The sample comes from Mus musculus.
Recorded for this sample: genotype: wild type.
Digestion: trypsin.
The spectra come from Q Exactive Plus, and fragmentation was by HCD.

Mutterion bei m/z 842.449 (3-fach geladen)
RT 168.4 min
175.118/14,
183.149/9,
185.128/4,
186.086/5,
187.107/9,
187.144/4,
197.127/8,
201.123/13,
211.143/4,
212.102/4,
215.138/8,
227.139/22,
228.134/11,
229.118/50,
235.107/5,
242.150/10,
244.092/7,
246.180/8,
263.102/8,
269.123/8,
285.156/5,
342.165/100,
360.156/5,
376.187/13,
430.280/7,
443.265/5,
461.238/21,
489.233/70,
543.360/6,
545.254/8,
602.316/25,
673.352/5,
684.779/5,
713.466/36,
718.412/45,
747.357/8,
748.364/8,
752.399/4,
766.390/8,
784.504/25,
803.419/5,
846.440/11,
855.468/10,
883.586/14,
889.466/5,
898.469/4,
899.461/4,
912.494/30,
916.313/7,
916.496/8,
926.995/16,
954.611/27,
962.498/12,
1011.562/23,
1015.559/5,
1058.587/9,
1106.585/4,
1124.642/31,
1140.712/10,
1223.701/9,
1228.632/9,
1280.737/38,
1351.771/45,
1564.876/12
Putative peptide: (+42.01)-ALDFLAGC(+57.02)AGGVAGVIVGHPFDIVK
Confidence: very strong, 99%
Mods: acetylation on the N-terminus and carbamidomethylation on C8 | Elemental formula: C116H181N29O32S | Calculated monoisotopic mass: 2524.3148 Da | Cleavages seen: 16 of 24 | Taxon: Mus musculus | Neutral mass: 2524.325 Da
Matched peaks: 185.128 [int. LA], 186.086 [int. AGG], 201.123 [int. LD-CO], 227.139 [b(2)], 228.134 [int. GVA], 229.118 [int. LD], 235.107 [int. DF-CO], 242.150 [int. LAG], 246.180 [y(2)], 263.102 [int. DF], 285.156 [int. AGGV], 342.165 [b(3)], 360.156 [int. PFD], 376.187 [int. LDF], 461.238 [a(4)], 489.233 [b(4)], 602.316 [b(5)], 673.352 [b(6)], 718.412 [y(6)], 855.468 [y(7)], 889.466 [y(18)-H2O++], 898.469 [y(18)++], 912.494 [y(8)], 926.995 [y(19)++], 962.498 [y(20)++], 1011.562 [y(9)], 1124.642 [y(10)], 1223.701 [y(11)], 1280.737 [y(12)], 1351.771 [y(13)], 1564.876 [y(16)]